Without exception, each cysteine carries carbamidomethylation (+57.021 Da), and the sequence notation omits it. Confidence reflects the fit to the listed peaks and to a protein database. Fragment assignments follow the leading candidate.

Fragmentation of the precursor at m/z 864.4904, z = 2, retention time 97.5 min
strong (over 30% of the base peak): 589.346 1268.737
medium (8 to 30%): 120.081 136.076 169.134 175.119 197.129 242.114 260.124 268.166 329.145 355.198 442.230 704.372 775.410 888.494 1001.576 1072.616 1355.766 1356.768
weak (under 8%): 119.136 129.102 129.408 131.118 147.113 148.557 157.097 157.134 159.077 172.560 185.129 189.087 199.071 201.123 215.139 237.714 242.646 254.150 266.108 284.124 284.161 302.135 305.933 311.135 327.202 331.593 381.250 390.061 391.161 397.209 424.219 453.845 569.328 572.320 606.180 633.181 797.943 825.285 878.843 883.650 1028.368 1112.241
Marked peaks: 175.119 [y1+ +R]; 589.346 [y5+]; 704.372 [y6+ +D]; 775.410 [y7+ +A]; 888.494 [y8+ +L]; 1001.576 [y9+ +L]; 1072.616 [y10+ +A]; 1268.737 [y12+ +PV]; 1355.766 [y13+ +S]; 159.077 [b2+ +TG]; 260.124 [b3+ +T]; 572.320 [y5-NH3+]; 242.114 [b3-H2O+]; 355.198 [b4-H2O+]; 442.230 [b5-H2O+]; 157.134 [internal-AL-CO]; 169.134 [internal-PV-CO]; 185.129 [internal-AL]; 197.129 [internal-PV]; 201.123 [internal-LS]; 215.139 [internal-TL]; 268.166 [internal-PVA]; 284.124 [internal-ADP]; 284.161 [internal-SPV]; 381.250 [internal-PVAL]; 397.209 [internal-LADP]; 120.081 [immonium F]; 1356.768 [y13+ isotope]
Leading candidate: TGTLSPVALLADPAFVR 0.99
Mods: none
Formula: C79H130N20O23
Calculated monoisotopic mass: 1726.9618 Da
Share of listed intensity explained: 80%
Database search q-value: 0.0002
Measured neutral mass: 1726.966 Da

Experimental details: The enzyme used for digestion was trypsin. The experiment used Q Exactive as its mass spectrometer.